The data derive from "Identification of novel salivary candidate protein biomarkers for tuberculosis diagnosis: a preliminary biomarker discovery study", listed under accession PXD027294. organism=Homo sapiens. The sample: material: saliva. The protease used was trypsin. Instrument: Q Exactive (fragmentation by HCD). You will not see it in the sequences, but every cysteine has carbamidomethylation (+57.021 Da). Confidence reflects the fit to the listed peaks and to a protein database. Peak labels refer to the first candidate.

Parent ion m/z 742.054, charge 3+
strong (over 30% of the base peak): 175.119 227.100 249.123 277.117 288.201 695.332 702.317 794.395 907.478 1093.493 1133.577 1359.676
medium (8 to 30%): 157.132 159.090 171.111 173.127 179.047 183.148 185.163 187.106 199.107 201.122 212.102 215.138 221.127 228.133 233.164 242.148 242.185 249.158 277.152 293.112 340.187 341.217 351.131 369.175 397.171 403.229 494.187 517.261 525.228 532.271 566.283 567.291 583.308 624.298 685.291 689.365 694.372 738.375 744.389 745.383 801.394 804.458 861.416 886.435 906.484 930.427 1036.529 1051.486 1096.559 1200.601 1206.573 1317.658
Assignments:
  175.119 y1
  199.107 int. PE-CO
  227.100 int. PE
  228.133 int. QV
  242.148 int. LQ
  242.185 int. LK
  288.201 y2
  293.112 int. YE
  340.187 int. PEL
  341.217 int. LQV
  369.175 a4
  397.171 b4
  403.229 y3
  525.228 b5
  532.271 y4
  566.283 int. PEPEL
  567.291 y9 2+
  624.298 b6
  695.332 y5
  744.389 y12 2+
  794.395 y6
  907.478 y7
  1036.529 y8
  1133.577 y9
  1317.658 b12
  1359.676 y11
Proposed peptides:
1) N(-nh3)ADLQVLKPEPELVYEDLR (medium, 65%)
2) NADLQ(-nh3)VLKPEPELVYEDLR (very low, 5%)
The peaks do not settle the modification site.